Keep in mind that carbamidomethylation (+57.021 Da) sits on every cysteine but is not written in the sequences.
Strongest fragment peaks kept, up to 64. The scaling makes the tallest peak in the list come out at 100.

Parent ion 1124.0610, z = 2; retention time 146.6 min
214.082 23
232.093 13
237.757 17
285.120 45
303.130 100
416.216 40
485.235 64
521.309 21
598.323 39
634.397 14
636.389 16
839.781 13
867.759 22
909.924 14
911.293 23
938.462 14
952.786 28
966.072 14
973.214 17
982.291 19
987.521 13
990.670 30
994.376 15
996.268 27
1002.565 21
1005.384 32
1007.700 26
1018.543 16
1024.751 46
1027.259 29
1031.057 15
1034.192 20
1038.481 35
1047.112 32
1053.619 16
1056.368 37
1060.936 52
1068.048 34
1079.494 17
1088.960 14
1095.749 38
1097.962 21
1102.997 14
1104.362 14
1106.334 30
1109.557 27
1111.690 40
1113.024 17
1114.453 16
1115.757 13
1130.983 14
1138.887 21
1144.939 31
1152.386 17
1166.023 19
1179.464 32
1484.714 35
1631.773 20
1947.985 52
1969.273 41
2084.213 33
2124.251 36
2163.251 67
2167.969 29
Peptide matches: {"[+43.0058]-STAISLFYELSENDLNFIK": 0.40}
Fragment assignments: [(214.08, "b2-H2O"), (232.09, "b2"), (285.12, "b3-H2O"), (303.13, "b3"), (416.22, "b4"), (485.24, "b5-H2O"), (521.31, "y4"), (598.32, "b6-H2O"), (634.40, "y5"), (1484.71, "y12"), (1631.77, "y13")]

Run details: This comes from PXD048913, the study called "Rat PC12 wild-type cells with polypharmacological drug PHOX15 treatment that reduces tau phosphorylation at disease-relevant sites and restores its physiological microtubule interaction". In terms of species, the sample is from Rattus norvegicus. The peptides result from digestion with trypsin. Note that the instrument was Q Exactive.